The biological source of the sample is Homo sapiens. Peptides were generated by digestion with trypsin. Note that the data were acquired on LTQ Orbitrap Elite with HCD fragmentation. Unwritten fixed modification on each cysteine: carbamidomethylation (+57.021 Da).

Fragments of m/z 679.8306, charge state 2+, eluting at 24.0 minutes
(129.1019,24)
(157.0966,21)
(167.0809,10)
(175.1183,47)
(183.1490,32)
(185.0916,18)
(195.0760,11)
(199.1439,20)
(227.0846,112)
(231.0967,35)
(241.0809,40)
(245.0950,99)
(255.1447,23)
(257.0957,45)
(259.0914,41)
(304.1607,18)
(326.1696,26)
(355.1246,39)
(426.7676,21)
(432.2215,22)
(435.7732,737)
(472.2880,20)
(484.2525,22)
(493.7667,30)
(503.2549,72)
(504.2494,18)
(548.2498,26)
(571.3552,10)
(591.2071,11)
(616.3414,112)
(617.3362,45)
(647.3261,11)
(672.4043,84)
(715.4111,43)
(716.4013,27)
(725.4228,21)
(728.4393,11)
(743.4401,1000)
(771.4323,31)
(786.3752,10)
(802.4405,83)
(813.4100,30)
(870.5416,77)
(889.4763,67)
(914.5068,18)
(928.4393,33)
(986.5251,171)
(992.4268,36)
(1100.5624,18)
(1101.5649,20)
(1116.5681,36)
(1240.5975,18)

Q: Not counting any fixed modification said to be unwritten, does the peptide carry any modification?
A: Modifications to report: none.

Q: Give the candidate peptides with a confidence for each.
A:
1. EENPSSVLAQER (99%)

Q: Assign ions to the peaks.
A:
y1 175.12
y2 304.16
y3 432.22
y4 503.25
y5 616.34
y6 715.41
y7 802.44
y8 889.48
y9 986.53
y9 2+ 493.77
y10 1100.56
b2 259.09
b2-H2O 241.08
b3-H2O 355.12
a2 231.10
y10 isotope 1101.56

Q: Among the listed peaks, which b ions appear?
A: b2.

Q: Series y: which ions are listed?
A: y1, y2, y3, y4, y5, y6, y7, y8, y9 and y10.

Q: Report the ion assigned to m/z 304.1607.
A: m/z 304.1607 is due to y2, that is, the last 2 residues (ER), charge 1+.

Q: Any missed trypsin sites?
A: None.